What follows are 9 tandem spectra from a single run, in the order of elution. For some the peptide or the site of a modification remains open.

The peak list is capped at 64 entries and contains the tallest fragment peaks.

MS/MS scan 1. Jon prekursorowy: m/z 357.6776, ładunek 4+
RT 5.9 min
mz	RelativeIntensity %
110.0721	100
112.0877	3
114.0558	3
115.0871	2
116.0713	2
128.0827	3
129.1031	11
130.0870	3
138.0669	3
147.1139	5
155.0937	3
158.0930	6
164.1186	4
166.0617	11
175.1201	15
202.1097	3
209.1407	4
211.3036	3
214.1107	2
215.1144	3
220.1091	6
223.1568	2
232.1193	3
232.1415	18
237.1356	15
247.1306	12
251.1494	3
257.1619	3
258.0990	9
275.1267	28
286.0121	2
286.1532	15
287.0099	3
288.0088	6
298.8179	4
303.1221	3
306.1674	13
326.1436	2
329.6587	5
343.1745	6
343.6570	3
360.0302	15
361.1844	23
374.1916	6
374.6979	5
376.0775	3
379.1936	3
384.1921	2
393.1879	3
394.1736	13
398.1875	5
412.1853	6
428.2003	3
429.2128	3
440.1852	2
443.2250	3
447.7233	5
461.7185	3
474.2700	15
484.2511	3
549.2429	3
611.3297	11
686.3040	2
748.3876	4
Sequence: HHHHHHHHRR [very likely, 85%]
Explained intensity: 40%
Ions assigned: 175.1201 y1; 275.1267 b2; 138.0669 b2^2+; 412.1853 b3; 549.2429 b4; 686.3040 b5; 343.6570 b5^2+; 158.0930 y1-17; 394.1736 b3-18; 247.1306 a2; 384.1921 a3; 110.0721 H immonium; 112.0877 R-17 immonium

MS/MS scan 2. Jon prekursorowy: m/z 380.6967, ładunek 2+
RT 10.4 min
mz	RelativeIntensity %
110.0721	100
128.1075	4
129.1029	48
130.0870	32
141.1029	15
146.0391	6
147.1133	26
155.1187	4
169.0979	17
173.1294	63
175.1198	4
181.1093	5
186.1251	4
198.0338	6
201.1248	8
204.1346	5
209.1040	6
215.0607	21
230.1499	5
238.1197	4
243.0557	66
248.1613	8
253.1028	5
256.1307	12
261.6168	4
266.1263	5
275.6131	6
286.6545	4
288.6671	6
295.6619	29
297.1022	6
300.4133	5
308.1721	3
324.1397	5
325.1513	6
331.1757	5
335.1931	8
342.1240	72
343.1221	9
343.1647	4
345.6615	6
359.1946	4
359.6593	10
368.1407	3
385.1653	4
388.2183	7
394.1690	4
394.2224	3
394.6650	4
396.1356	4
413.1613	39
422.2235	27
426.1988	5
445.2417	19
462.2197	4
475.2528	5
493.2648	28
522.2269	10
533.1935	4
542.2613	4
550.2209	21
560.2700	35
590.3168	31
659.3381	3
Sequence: TVDGPSGK [very likely, 95%]
Explained intensity: 27%
Ions assigned: 147.1133 y1; 204.1346 y2; 388.2183 y4; 445.2417 y5; 560.2700 y6; 659.3381 y7; 201.1248 b2; 129.1029 y1-18; 130.0870 y1-17; 186.1251 y2-18; 542.2613 y6-18; 173.1294 a2

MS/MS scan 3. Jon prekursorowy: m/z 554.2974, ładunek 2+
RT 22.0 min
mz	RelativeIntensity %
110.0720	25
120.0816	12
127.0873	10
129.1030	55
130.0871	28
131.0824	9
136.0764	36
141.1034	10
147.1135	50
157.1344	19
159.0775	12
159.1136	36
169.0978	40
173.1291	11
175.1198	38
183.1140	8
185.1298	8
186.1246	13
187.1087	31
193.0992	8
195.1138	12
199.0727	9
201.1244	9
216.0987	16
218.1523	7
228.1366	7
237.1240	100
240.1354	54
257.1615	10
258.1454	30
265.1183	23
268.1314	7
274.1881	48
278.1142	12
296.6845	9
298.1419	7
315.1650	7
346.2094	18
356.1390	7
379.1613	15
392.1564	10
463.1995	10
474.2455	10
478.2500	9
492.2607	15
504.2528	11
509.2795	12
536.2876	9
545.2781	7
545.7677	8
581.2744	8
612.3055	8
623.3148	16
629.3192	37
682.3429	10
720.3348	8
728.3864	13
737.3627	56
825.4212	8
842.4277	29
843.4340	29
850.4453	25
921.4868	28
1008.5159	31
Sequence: unknown

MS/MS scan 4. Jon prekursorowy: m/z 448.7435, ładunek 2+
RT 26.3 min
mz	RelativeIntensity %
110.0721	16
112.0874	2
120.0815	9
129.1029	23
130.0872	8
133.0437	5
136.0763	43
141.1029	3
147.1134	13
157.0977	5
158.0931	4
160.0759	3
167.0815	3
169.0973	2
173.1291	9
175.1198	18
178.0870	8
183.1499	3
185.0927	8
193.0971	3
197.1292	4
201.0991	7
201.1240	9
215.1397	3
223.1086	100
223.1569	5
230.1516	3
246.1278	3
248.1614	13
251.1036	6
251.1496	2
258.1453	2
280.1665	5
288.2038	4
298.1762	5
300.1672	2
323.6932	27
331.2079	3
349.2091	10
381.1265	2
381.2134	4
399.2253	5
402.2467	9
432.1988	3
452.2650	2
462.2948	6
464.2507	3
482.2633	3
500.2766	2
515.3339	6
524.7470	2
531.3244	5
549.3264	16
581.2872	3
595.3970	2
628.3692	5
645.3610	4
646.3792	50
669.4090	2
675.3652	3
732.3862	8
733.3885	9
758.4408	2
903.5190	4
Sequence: SYPSLTTK [very likely, 95%]
Explained intensity: 67%
Ions assigned: 147.1134 y1; 248.1614 y2; 349.2091 y3; 462.2948 y4; 549.3264 y5; 646.3792 y6; 323.6932 y6^2+; 251.1036 b2; 129.1029 y1-18; 130.0872 y1-17; 230.1516 y2-18; 628.3692 y6-18; 223.1086 a2; 157.0977 int(PS-28); 167.0815 int(PS-18); 173.1291 int(SL-28); 185.0927 int(PS); 197.1292 int(LT-18); 201.1240 int(SL); 215.1397 int(LT); 280.1665 int(PSL-18); 298.1762 int(PSL); 399.2253 int(PSLT); 500.2766 int(PSLTT); 136.0763 Y immonium

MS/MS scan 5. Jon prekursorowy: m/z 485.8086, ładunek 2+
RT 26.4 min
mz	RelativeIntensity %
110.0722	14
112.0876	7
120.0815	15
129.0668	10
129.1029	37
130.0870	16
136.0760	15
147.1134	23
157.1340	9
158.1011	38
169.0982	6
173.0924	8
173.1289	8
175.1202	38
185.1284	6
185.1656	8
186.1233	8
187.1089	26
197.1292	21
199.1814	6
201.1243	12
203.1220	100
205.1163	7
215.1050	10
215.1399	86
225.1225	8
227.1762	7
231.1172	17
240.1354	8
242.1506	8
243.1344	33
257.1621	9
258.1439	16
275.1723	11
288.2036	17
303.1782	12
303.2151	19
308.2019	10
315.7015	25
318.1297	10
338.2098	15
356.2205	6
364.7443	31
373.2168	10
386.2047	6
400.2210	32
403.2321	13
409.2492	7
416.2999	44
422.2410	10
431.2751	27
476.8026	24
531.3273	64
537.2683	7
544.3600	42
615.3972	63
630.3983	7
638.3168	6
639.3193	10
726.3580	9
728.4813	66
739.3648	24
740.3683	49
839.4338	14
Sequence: EILALKQR [near certain, 99%]
Explained intensity: 36%
Ions assigned: 175.1202 y1; 303.1782 y2; 431.2751 y3; 544.3600 y4; 615.3972 y5; 308.2019 y5^2+; 728.4813 y6; 364.7443 y6^2+; 243.1344 b2; 356.2205 b3; 225.1225 b2-18; 338.2098 b3-18; 409.2492 b4-18; 215.1399 a2; 476.8026 parent-18^2+; 112.0876 R-17 immonium

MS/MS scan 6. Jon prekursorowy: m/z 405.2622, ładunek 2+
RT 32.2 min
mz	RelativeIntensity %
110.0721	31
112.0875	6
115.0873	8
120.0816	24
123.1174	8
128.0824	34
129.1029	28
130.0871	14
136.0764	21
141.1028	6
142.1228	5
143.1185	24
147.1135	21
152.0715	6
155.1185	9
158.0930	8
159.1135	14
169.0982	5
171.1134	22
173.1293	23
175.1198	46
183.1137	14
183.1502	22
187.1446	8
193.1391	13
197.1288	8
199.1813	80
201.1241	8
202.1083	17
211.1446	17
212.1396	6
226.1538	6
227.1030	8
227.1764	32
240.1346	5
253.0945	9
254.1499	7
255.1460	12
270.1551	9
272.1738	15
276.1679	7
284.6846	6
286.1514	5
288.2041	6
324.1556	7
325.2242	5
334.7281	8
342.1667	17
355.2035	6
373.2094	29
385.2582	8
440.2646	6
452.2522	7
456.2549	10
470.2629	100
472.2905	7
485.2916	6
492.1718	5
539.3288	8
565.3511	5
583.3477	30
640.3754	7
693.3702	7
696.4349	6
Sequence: IILPPEK [very likely, 85%]
Explained intensity: 37%
Ions assigned: 147.1135 y1; 373.2094 y3; 470.2629 y4; 583.3477 y5; 696.4349 y6; 227.1764 b2; 129.1029 y1-18; 130.0871 y1-17; 355.2035 y3-18; 452.2522 y4-18; 199.1813 a2; 324.1556 int(PPE)

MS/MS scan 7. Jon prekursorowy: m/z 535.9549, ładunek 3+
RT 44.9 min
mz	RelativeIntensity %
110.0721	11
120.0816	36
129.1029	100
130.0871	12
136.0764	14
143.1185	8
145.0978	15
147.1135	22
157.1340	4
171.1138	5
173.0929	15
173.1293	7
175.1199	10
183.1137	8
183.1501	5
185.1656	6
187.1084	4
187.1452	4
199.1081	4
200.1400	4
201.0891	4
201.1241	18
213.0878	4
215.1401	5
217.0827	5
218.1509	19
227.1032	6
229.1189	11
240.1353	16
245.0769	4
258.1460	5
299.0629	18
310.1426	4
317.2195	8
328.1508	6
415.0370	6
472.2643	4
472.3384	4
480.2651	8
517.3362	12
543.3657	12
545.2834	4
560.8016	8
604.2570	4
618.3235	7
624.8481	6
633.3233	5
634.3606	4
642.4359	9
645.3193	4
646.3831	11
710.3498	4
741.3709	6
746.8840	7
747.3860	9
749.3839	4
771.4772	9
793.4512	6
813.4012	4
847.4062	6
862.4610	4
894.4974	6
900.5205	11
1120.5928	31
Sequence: IDEKPETFESLVAK [near certain, 99%]
Explained intensity: 54%
Ions assigned: 147.1135 y1; 218.1509 y2; 317.2195 y3; 517.3362 y5; 646.3831 y6; 793.4512 y7; 894.4974 y8; 1120.5928 y10; 560.8016 y10^2+; 624.8481 y11^2+; 746.8840 y13^2+; 229.1189 b2; 813.4012 b7; 645.3193 b11^2+; 129.1029 y1-18; 130.0871 y1-17; 200.1400 y2-18; 201.1241 a2; 310.1426 int(PET-18); 328.1508 int(PET); 120.0816 F immonium; 747.3860 y13^2+ M+1
Apparently also in the isolation window: TAEEVAALIR [z=2] - 173.0929 b2; 175.1199 y1; 543.3657 y5; 642.4359 y6; 771.4772 y7; 900.5205 y8

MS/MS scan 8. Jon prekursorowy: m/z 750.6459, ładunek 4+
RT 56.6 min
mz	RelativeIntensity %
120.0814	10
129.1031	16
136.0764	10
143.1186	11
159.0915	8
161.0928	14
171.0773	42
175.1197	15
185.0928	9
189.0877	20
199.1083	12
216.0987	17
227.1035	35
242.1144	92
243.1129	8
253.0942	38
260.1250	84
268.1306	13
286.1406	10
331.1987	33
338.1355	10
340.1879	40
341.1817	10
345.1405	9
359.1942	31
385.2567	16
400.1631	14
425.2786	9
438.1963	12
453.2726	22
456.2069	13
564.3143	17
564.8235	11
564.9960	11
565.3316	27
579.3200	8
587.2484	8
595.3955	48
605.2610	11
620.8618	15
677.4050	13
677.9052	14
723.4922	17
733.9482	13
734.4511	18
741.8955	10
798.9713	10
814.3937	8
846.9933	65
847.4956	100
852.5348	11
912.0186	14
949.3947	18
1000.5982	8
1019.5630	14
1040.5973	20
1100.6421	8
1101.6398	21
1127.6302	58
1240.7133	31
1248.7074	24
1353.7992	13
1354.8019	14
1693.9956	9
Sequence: TSAVPSTSTMSQEPELLISGMEKPLPLR [near certain, 99%]
Explained intensity: 74%
Ions assigned: 175.1197 y1; 385.2567 y3; 595.3955 y5; 723.4922 y6; 852.5348 y7; 1040.5973 y9; 1127.6302 y10; 564.3143 y10^2+; 1240.7133 y11; 620.8618 y11^2+; 1353.7992 y12; 677.4050 y12^2+; 733.9482 y13^2+; 846.9933 y15^2+; 564.9960 y15^3+; 189.0877 b2; 260.1250 b3; 359.1942 b4; 171.0773 b2-18; 242.1144 b3-18; 341.1817 b4-18; 814.3937 b9-18; 161.0928 a2; 331.1987 a4; 185.0928 int(PS); 199.1083 int(EP-28); 216.0987 int(SQ); 227.1035 int(EP); 268.1306 int(PST-18); 286.1406 int(PST); 340.1879 int(PEL); 345.1405 int(SQE); 453.2726 int(PELL); 605.2610 int(PSTSTM); 677.9052 y12^2+ M+1; 734.4511 y13^2+ M+1; 847.4956 y15^2+ M+1; 1354.8019 y12 M+1

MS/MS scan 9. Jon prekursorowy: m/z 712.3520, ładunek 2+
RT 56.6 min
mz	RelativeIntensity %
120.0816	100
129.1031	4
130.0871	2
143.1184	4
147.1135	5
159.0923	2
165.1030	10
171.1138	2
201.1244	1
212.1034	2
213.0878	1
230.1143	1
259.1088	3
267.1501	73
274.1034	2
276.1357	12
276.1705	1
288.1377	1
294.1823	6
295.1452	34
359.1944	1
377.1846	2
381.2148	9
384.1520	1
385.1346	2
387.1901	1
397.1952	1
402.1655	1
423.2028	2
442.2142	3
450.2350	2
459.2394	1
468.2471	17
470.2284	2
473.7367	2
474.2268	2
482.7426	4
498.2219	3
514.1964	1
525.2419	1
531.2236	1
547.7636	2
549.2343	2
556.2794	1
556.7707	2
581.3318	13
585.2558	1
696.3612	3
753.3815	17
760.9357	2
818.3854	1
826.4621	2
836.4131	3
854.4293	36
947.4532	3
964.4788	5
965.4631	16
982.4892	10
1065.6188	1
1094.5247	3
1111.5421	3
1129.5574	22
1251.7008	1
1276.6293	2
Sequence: no peptide assigned

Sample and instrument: Sampled organism(s): Homo sapiens. The protease here was trypsin. MS/MS on Q Exactive, fragmentation by HCD.